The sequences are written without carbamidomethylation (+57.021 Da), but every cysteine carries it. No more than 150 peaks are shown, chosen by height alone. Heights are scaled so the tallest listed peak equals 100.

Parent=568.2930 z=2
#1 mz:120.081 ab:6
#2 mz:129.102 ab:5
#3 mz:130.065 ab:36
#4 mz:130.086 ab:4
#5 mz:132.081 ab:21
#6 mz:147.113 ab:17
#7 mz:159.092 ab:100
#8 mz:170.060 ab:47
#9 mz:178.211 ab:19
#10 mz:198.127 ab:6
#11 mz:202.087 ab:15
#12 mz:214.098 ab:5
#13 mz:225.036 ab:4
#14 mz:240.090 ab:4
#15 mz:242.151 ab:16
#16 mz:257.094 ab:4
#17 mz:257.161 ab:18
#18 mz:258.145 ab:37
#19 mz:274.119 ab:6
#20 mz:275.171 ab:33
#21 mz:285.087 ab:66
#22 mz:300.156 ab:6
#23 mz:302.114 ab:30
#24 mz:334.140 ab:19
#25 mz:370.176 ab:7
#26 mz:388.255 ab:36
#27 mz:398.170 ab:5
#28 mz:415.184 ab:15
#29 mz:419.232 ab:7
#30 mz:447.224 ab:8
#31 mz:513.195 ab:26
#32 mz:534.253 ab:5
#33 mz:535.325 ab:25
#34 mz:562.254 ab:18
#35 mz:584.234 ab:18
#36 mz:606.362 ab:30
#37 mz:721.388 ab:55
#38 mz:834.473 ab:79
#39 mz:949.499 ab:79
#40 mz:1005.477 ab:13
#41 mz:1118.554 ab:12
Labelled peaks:
- 147.113: y1
- 275.171: y2
- 388.255: y3
- 535.325: y4
- 606.362: y5
- 721.388: y6
- 834.473: y7
- 949.499: y8
- 302.114: b2
- 129.102: y1-H2O
- 130.086: y1-NH3
- 257.161: y2-H2O
- 258.145: y2-NH3
- 274.119: a2
- 242.151: int. IQ
- 300.156: int. LDA
- 334.140: int. DAF
- 415.184: int. DLDA
- 447.224: int. LDAF
- 120.081: Imm-F
- 159.092: Imm-W
Potential peptides:
1. WDLDAFIQK, probability 99%
PTMs: none
Formula: C54H78N12O15
Calculated mass: 1134.5710 Da
Matched intensity: 65%
Backbone bonds with an ion: 8 of 8
Observed mass: 1134.571 Da
Residues the ladder does not order: none

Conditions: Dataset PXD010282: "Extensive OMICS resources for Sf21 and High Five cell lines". Species in the dataset: Spodoptera frugiperda and Trichoplusia ni. Recorded for this sample: strain: High Five; material: cells; extract: tryptic peptides, high pH reversed-phase prefractionated; method: MaxQuant Andromeda peak list, HCD FTMS. The sample was digested using trypsin. Fragments with a clear isotope pattern were recalculated as singly charged ions.